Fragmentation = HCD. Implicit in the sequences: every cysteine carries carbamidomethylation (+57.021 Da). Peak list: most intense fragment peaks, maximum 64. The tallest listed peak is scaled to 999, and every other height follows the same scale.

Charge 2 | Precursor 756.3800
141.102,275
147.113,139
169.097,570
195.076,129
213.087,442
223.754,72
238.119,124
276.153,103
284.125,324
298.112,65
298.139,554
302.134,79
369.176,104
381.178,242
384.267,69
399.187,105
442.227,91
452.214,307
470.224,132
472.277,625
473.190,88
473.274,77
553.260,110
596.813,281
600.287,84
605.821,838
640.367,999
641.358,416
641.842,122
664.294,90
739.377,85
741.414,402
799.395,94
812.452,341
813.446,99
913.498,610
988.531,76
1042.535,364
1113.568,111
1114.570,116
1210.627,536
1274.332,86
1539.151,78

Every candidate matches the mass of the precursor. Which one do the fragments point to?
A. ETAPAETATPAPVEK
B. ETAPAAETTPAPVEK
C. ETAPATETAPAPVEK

Answer: A, ETAPAETATPAPVEK. Looking at matched b and y ions, we get 14 for A, 12 for B and 12 for C.

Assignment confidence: near certain
Fragment matches: 147.113: y1; 276.153: y2; 472.277: y4; 640.367: y6; 741.414: y7; 812.452: y8; 913.498: y9; 1042.535: y10; 1113.568: y11; 1210.627: y12; 605.821: y12^2; 302.134: b3; 399.187: b4; 470.224: b5; 596.813: y12-H2O^2; 213.087: b2-H2O; 284.125: b3-H2O; 381.178: b4-H2O; 452.214: b5-H2O; 442.227: a5; 141.102: AP-CO internal; 169.097: AP internal; 298.139: PAE internal; 369.176: APAE internal; 1114.570: y11 iso1